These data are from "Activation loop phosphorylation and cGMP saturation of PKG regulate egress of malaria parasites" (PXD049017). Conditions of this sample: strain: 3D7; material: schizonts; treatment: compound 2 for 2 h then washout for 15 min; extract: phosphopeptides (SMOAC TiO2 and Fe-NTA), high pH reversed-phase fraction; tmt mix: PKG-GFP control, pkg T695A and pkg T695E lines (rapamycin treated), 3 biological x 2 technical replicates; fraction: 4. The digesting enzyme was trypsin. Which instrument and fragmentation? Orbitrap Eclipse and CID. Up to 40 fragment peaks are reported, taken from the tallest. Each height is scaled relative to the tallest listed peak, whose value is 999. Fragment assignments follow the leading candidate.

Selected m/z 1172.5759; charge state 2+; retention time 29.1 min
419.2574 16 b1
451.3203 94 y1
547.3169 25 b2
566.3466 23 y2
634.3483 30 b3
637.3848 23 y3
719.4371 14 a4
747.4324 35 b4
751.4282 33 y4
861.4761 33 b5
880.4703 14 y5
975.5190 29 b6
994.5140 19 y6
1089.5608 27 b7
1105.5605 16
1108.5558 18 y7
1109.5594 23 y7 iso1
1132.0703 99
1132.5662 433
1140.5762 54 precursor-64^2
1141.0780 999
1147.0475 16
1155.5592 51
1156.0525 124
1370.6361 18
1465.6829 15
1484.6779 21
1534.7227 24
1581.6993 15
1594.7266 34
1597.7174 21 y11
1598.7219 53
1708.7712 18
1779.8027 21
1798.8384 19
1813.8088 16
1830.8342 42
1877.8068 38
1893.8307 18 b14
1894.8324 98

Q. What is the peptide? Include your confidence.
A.
1. [TMTpro]-NQSINNNM[Oxidation]NNENADK[TMTpro] (confident, 99%)

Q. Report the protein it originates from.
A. Rhoptry neck protein 4 (PF3D7_1116000, Q8IIK5), residues 205 to 219.